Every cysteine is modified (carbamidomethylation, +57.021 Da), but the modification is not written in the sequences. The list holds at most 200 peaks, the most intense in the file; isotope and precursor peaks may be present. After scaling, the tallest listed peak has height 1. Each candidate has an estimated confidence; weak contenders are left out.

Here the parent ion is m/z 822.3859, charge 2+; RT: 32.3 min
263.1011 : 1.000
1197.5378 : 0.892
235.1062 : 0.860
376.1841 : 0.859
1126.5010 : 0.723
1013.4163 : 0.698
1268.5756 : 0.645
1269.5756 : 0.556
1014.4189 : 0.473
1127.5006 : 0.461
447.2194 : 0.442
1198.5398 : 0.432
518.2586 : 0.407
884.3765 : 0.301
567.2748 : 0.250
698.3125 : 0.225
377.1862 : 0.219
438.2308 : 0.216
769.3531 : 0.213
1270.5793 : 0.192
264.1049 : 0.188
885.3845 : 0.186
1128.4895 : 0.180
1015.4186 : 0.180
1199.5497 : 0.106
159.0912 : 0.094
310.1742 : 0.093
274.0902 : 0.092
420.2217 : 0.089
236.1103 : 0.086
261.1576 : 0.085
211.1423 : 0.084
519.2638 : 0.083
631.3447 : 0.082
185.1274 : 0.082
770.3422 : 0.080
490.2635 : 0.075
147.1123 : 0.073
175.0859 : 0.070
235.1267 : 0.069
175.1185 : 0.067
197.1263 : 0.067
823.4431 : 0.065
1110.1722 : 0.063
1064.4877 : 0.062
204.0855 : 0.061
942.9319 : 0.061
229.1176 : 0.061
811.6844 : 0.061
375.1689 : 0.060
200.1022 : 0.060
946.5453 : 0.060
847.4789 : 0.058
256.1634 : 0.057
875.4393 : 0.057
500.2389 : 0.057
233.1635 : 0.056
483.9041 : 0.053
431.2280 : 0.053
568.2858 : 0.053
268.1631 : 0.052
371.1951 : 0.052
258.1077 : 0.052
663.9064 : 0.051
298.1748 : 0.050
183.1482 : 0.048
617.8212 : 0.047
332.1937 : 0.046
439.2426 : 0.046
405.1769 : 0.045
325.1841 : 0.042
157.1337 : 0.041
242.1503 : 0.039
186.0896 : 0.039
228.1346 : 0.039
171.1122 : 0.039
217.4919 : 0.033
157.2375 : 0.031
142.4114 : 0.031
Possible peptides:
1) DFLAALEDAMEQYK (99%)
Modified residues: none
Calculated monoisotopic mass: 1642.7549 Da
Bonds covered: 12 of 13
Protein match: Kinesin-like protein KIF7 (KIF7, Q2M1P5)
Location: 505-518
Species: Homo sapiens
Measured neutral mass: 1642.757 Da
Stretches of unproven order: D1-F2
Fragment assignments: 147.1123 y1, 157.1337 LA-CO internal, 185.1274 LA internal, 233.1635 FL-CO internal, 235.1062 a2, 236.1103 a2 iso1, 256.1634 LAA internal, 258.1077 EQ internal, 261.1576 FL internal, 263.1011 b2, 264.1049 b2 iso1, 310.1742 y2, 332.1937 FLA internal, 376.1841 b3, 377.1862 b3 iso1, 420.2217 y3-H2O, 438.2308 y3, 447.2194 b4, 490.2635 a5, 518.2586 b5, 519.2638 b5 iso1, 567.2748 y4, 631.3447 b6, 698.3125 y5, 769.3531 y6, 884.3765 y7, 885.3845 y7 iso1, 1013.4163 y8, 1014.4189 y8 iso1, 1015.4186 y8 iso2, 1126.5010 y9, 1127.5006 y9 iso1, 1197.5378 y10, 1198.5398 y10 iso1, 1199.5497 y10 iso2, 1268.5756 y11, 1269.5756 y11 iso1, 1270.5793 y11 iso2

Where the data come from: Taxon: Homo sapiens. Sample details: strain: HEK293T; material: virus-like particles; genotype: GAG-TANK bait. Digestion of the proteins employed trypsin. The method of fragmentation was HCD.